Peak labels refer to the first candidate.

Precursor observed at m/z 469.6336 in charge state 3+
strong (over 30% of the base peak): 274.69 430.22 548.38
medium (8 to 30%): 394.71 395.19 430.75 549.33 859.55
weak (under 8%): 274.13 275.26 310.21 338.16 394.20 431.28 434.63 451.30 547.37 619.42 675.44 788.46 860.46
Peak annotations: y_1+ +K[TMTpro] (451.30); y_2+ +P (548.38); y_2++ (274.69); y_3+ +A (619.42); y_3++ (310.21); b_2+ +[TMTpro]-EI (547.37); b_3+ +Q (675.44); b_4+ +L (788.46); b_4++ (394.71); b_5+ +A (859.55); b_5++ (430.22); y_2+ isotope (549.33)
Shortlist:
1. [TMTpro]-EIQLAPK[TMTpro]: 99%
PTMs: a TMTpro tag on the N-terminus and a TMTpro tag on K7 | Molecular formula: C52[13C]14H113N11[15N]4O17 | Precursor mass error: -0.0 ppm | Backbone bonds with an ion: 5 of 6 | Precursor neutral mass: 1405.879 Da

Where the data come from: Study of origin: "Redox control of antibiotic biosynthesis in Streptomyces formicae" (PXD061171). The sample was prepared from Streptomyces formicae. The sample: material: whole-cell biomass; medium: SFM agar; time: 5 days growth. Peptides were produced with trypsin as the protease. The fragmentation method was CID, and the measurements were made on Orbitrap Eclipse. Expect fragment mass errors of up to 0.5 m/z.